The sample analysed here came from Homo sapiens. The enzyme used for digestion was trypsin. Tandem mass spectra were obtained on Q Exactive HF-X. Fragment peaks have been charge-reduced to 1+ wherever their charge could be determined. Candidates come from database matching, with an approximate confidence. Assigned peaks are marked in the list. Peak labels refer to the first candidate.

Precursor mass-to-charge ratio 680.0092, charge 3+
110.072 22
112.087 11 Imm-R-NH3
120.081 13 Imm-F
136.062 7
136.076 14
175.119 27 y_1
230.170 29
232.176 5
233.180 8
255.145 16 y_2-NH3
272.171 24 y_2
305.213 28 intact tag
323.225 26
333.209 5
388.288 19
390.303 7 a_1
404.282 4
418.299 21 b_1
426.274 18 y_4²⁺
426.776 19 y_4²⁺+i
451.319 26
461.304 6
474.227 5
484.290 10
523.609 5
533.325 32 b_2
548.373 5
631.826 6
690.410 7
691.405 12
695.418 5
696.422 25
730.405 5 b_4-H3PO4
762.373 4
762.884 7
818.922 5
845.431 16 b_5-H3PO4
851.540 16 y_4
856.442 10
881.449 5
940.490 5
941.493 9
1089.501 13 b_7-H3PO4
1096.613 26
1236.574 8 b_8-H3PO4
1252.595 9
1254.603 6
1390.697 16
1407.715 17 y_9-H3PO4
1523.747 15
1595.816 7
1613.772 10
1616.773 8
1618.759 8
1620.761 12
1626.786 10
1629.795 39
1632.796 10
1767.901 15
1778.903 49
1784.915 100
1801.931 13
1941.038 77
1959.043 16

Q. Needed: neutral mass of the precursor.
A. (m/z − 1.00728) × 3 = 2037.006 Da.

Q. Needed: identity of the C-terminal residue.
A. R, arginine.

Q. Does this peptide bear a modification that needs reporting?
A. Yes. Modification entry: a TMTpro tag on the N-terminus, phosphorylation on S4 and a TMTpro tag on K9.

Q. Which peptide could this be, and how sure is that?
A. [TMTpro]-LDQS[Phospho]DEDFK[TMTpro]PR
Confidence: very high